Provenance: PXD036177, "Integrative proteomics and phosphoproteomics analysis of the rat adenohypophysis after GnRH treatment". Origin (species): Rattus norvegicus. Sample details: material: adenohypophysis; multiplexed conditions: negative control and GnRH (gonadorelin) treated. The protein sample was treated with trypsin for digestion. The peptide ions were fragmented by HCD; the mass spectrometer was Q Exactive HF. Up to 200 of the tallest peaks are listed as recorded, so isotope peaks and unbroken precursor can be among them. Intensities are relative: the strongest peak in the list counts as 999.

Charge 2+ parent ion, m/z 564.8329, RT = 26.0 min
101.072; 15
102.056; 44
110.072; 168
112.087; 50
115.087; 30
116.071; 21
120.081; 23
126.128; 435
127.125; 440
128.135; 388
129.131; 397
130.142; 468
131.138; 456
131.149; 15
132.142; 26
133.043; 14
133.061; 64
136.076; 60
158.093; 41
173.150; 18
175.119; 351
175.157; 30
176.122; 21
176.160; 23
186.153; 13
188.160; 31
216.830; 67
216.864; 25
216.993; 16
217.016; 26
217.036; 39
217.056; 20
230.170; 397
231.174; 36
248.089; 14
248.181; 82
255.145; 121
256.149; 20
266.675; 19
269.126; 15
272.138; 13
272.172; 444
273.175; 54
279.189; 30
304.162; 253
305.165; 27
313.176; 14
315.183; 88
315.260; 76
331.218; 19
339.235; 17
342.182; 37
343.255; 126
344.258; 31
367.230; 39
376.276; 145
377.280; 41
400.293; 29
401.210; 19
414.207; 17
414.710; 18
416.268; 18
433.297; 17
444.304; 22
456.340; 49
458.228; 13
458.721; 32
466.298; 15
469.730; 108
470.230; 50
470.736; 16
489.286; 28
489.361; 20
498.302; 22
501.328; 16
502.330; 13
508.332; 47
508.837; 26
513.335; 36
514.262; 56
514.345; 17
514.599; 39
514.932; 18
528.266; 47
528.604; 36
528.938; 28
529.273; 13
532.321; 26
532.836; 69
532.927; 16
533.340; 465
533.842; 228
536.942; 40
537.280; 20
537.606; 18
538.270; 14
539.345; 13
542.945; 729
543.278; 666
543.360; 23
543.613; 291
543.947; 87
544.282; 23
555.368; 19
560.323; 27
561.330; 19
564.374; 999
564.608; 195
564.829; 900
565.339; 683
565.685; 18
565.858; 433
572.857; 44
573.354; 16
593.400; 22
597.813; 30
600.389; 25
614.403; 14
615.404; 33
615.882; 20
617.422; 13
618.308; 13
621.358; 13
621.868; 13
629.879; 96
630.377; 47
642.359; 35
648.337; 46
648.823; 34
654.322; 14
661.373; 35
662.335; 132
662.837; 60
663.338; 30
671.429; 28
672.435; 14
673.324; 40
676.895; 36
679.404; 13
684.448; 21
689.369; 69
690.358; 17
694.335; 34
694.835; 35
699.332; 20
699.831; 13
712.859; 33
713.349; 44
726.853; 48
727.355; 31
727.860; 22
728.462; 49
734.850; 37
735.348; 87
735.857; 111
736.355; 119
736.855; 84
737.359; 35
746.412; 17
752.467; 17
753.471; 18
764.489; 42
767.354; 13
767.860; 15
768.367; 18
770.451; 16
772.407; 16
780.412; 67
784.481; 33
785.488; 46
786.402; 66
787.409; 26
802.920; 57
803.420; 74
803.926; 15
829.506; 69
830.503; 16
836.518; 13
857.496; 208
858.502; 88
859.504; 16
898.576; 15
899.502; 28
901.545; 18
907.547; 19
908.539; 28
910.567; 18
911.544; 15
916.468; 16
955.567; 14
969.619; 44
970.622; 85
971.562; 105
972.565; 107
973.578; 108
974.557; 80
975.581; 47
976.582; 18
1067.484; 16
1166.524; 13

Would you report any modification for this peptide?
Yes. Present: a TMT 6/10/11-plex tag on the N-terminus.

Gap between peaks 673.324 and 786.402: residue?
It works out to 113.078, which fits leucine or isoleucine (L/I) (residue mass 113.084).

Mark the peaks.
y1 +R (175.119) | y2 +P (272.172) | y3 +E (401.210) | y4 +G (458.228) | y7 +SGA (673.324) | y8 +L (786.402) | b1 +[+229.1629]-I (343.255) | b2 +L (456.340) | b3 +S (543.360) | b4 +G (600.389) | b5 +A (671.429) | b6 +G (728.462) | b7 +E (857.496) | y1-NH3 (158.093) | y2-NH3 (255.145) | a1 (315.260) | precursor++ (564.829) | imm(E) (102.056) | imm(R-NH3) (112.087) | cleaved tag (230.170) | reporter ion (126.128) | reporter ion (127.125) | reporter ion (128.135) | reporter ion (129.131) | reporter ion (130.142) | reporter ion (131.138) | reporter ion (131.149) | reporter ion iso1 (132.142) | y1 iso1 (176.122) | cleaved tag iso1 (231.174) | y2-NH3 iso1 (256.149) | y2 iso1 (273.175) | b1 iso1 (344.258) | b5 iso1 (672.435) | y8 iso1 (787.409) | b7 iso1 (858.502) | b7 iso2 (859.504)

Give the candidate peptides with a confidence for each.
#1 [+229.1629]-ILSGAGEPR	99%

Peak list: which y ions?
y1, y2, y3, y4, y7 and y8.

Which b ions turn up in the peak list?
b1, b2, b3, b4, b5, b6 and b7.